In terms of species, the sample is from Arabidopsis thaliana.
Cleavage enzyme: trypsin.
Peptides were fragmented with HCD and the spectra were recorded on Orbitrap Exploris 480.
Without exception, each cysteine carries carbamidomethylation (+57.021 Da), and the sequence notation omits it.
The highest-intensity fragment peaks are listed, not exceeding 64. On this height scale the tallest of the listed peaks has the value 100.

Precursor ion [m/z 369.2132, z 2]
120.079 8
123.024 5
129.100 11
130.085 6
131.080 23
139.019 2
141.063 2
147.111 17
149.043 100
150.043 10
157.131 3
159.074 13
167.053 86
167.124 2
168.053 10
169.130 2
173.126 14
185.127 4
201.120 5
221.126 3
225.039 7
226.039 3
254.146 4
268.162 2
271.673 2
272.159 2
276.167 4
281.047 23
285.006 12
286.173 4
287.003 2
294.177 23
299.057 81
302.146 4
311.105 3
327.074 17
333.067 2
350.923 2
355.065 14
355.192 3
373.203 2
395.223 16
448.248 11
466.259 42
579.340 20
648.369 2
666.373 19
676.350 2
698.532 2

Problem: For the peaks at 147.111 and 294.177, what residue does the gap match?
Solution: Delta = 147.066; match: phenylalanine (F) (residue mass 147.068).

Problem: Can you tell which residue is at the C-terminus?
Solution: K, that is, lysine.

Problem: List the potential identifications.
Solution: ASIATFK
ID confidence: 99%

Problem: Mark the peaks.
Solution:
147.111,y1 +K
294.177,y2 +F
395.223,y3 +T
466.259,y4 +A
579.340,y5 +I
666.373,y6 +S
159.074,b2 +AS
272.159,b3 +I
129.100,y1-18
130.085,y1-17
276.167,y2-18
448.248,y4-18
648.369,y6-18
141.063,b2-18
254.146,b3-18
131.080,a2
268.162,internal IAT-18
286.173,internal IAT
373.203,internal SIAT
120.079,imm. F

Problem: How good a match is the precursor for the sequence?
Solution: That is an error of -0.1 ppm, since the calculated m/z is 369.2132.

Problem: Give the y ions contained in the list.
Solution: y1, y2, y3, y4, y5 and y6.